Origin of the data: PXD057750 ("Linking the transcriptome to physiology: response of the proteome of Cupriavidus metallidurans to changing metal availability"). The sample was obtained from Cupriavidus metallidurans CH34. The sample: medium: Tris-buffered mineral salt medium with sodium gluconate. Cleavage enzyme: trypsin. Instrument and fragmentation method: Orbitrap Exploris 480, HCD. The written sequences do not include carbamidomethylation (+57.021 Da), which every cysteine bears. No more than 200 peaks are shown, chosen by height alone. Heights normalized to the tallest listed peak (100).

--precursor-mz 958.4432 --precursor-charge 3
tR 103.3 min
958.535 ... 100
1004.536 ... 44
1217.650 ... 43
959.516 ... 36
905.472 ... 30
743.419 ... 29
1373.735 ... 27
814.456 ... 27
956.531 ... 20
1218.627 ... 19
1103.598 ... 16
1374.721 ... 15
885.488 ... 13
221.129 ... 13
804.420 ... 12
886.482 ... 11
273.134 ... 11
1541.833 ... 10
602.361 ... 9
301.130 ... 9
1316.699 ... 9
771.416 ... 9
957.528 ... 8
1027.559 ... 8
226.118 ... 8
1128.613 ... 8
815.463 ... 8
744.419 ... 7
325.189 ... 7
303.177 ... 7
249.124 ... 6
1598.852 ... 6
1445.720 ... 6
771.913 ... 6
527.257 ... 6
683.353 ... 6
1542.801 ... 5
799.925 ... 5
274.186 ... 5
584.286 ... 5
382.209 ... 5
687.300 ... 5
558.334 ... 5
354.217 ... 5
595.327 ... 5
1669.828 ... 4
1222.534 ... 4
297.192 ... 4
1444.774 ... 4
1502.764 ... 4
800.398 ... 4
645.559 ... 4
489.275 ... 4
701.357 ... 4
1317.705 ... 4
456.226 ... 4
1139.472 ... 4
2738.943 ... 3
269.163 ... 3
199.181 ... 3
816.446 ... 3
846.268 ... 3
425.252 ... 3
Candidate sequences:
- NWTEGVYM[+15.9949]AATMGSETTAAAAGQQGVVR (75%)
- NWTEGVYMAATM[+15.9949]GSETTAAAAGQQGVVR (10%)
Protein: Phosphoenolpyruvate carboxykinase [GTP] (pckG, Q1LHC7)
Taxon: Cupriavidus metallidurans
Fragment assignments for the first candidate:
* 743.419 = y7
* 814.456 = y8
* 956.531 = y10
* 885.488 = y9
* 273.134 = a2
* 301.130 = b2
* 957.528 = y10 M+1
* 1027.559 = y11
* 1128.613 = y12
* 815.463 = y8 M+1
* 744.419 = y7 M+1
* 1445.720 = y15
* 274.186 = y2
* 687.300 = b6
* 558.334 = y5
* 1222.534 = b11-H2O
* 1502.764 = y16
* 1139.472 = b10